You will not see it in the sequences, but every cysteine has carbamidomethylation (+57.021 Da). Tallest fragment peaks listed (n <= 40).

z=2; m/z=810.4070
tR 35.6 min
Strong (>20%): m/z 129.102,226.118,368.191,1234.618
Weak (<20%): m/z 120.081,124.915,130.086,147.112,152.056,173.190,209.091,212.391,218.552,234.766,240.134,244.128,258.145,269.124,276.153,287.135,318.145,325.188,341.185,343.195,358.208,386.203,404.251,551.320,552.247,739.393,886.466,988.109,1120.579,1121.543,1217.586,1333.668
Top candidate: [+43.0058]-DKVNSFFSTFKEK
Probability correct: 0.99
Also possible: none close
Precursor error: +0.2 ppm
Bond coverage: 9 of 12
Protein's organism: Homo sapiens
Precursor neutral mass: 1618.799 Da
Order taken from the database: D1-K2, S5-F6, S8-T9
Annotated peaks: 129.102 y1-H2O | 368.191 b3-H2O | 1234.618 y10 | 258.145 y2-H2O | 120.081 imm F | 404.251 y3 | 886.466 y7 | 269.124 b2-H2O | 386.203 b3 | 551.320 y4 | 276.153 y2 | 147.112 y1 | 1333.668 y11 | 1120.579 y9 | 358.208 a3 | 130.086 y1-NH3 | 1217.586 y10-NH3 | 739.393 y6 | 287.135 b2

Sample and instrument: Organism(s): Homo sapiens. Sample details: material: lung tissue; clinical group: adjacent non-tumor lung; method: label-free LC-MS/MS, Q Exactive, basic reversed-phase fractionation; fraction: bRPLC fraction 05. Protease used: trypsin. Fragmentation | HCD.